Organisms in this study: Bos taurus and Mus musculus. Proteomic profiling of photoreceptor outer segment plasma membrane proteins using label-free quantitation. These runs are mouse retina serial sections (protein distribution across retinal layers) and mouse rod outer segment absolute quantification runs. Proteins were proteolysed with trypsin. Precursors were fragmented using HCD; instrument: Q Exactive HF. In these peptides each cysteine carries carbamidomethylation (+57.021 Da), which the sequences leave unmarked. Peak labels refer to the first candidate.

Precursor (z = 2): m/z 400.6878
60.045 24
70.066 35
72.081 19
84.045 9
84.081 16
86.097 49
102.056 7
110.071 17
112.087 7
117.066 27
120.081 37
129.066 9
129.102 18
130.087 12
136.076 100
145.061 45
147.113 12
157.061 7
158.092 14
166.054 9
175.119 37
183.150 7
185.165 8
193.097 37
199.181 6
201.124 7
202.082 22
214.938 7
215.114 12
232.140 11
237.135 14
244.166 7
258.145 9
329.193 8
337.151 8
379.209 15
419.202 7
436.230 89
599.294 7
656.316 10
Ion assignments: 60.045 -> a(1) | 112.087 -> imm(R-NH3) | 117.066 -> a(2) | 120.081 -> imm(F) | 136.076 -> imm(Y) | 145.061 -> b(2) | 158.092 -> y(1)-NH3 | 175.119 -> y(1) | 202.082 -> b(3) | 215.114 -> y(2)-NH3 | 232.140 -> y(2) | 379.209 -> y(3) | 419.202 -> y(4)-NH3 | 436.230 -> y(4) | 599.294 -> y(5) | 656.316 -> y(6)
Top hit: SGGYGFGR
Assignment confidence: 99%
Runners-up: none close
Theoretical neutral mass: 799.3613 Da
Precursor mass error: -0.3 ppm
Explained intensity: 58%
Backbone bonds with an ion: 6 of 7
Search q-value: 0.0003
Protein match: Keratin, type II cytoskeletal 71 (KRT71, Q148H5)